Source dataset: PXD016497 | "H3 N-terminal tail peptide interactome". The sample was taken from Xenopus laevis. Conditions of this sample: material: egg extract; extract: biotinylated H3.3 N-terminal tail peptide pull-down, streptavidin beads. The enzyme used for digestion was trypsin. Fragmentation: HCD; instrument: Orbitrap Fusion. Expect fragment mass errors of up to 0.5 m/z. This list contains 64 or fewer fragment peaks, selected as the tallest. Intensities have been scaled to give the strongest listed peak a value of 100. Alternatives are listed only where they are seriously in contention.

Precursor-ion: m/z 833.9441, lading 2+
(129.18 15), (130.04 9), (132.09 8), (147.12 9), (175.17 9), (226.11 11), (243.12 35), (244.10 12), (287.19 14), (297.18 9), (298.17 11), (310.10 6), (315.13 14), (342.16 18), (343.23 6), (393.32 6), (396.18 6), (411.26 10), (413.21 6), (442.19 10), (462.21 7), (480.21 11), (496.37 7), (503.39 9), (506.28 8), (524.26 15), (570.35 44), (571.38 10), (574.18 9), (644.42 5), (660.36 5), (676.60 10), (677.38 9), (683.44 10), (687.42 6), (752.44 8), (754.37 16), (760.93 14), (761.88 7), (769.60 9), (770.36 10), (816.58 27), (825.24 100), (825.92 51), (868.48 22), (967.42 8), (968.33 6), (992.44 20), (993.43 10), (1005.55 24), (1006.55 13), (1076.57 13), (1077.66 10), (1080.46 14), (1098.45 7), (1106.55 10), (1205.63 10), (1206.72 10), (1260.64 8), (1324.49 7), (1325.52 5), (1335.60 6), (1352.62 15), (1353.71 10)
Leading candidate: QWFEAHNALPLGRK
Assignment confidence: 0.99
Modified residues: none | Chemical formula: C77H115N23O19 | Theoretical neutral mass: 1665.8740 Da | Precursor error: -0.2 ppm | Bond coverage: 10 of 13
Peak assignments: 825.24 is precursor-H2O^2, 825.92 is precursor-NH3^2, 570.35 is y(5), 1005.55 is y(9), 868.48 is y(8), 342.16 is y(3)-H2O, 754.37 is y(7), 1352.62 is y(12), 760.93 is b(13)^2 or y(13)-H2O^2, 315.13 is b(2), 1080.46 is b(9)-NH3, 287.19 is a(2), 1076.57 is y(10), 1006.55 is y(9) M+1, 298.17 is b(2)-NH3, 1353.71 is y(12) M+1, 683.44 is y(6), 1077.66 is y(10) M+1, 1205.63 is y(11), 571.38 is y(5) M+1, 770.36 is y(13)^2, 147.12 is y(1), 297.18 is b(2)-H2O, 574.18 is b(4)-NH3, 503.39 is y(9)^2, 967.42 is b(8)-NH3, 462.21 is b(3), 968.33 is b(8)-NH3 M+1, 1335.60 is y(12)-NH3, 644.42 is b(5)-H2O